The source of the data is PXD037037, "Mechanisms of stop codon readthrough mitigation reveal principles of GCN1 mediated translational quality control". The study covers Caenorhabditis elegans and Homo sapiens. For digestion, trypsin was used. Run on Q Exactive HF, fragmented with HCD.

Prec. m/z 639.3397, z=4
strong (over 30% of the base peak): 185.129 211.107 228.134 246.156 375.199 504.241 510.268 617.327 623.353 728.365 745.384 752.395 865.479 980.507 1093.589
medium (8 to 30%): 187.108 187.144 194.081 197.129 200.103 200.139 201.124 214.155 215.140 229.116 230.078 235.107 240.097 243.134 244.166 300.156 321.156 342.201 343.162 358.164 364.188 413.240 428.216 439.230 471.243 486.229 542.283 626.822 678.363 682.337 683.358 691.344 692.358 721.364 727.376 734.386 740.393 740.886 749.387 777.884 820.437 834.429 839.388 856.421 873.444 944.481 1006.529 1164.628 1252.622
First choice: VQLDNLQHVK[+58.0055]YTLAQQLEEAR, speculative, 35%
Peak identities: internal-LA at 185.129 | internal-TL-CO at 187.144 | internal-TL-H2O at 197.129 | internal-AQ at 200.103 | a2 at 200.139 | b2-NH3 at 211.107 | internal-TL at 215.140 | b2 at 228.134 | internal-DN at 230.078 | internal-LE at 243.134 | y2 at 246.156 | internal-LDN at 343.162 | y6-H2O 2+ at 364.188 | y3 at 375.199 | y7-H2O 2+ at 428.216 | y4-H2O at 486.229 | y4 at 504.241 | y5 at 617.327 | b18 3+ at 727.376 | y6-NH3 at 728.365 | y6 at 745.384 | b12 2+ at 749.387 | y7-NH3 at 856.421 | y7 at 873.444 | y8 at 944.481